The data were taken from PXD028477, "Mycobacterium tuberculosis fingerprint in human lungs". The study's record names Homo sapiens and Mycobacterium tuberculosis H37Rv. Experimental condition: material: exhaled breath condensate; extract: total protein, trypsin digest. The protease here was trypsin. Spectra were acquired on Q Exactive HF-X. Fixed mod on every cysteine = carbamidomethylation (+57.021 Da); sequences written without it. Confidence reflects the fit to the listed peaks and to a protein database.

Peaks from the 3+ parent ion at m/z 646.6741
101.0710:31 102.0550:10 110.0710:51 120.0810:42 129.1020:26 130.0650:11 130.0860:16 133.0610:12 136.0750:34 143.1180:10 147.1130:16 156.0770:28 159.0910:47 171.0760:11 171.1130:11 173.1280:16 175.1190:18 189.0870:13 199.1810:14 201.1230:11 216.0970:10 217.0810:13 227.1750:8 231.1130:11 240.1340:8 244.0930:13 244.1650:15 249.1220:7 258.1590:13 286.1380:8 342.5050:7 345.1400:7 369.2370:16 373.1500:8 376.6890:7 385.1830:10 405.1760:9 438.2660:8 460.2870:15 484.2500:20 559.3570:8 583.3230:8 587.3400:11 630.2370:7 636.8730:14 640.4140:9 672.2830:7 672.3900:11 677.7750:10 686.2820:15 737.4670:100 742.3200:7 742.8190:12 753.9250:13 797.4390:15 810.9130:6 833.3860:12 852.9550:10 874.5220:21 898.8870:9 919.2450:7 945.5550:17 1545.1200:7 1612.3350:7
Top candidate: TDQSYAVDIAHPPAALLR
Reliability: secure, 99%
Chemical formula: C86H136N24O27
Monoisotopic mass: 1937.0007 Da
Precursor error: -0.1 ppm
Explained intensity: 43%
Organism: Mycobacterium tuberculosis
Neutral mass: 1937.000 Da
Order taken from the database: T1-D2, D8-I9, P13-L17
Marked peaks:
y1: 175.1190
y6: 640.4140
y7: 737.4670
y7++: 369.2370
y8: 874.5220
y9: 945.5550
y11++: 587.3400
y12++: 636.8730
y13++: 672.3900
y14++: 753.9250
y15++: 797.4390
b2: 217.0810
b3: 345.1400
y16-NH3++: 852.9550
a2: 189.0870
int(PAA): 240.1340
int(AVD): 286.1380
Q immonium: 101.0710
H immonium: 110.0710
Y immonium: 136.0750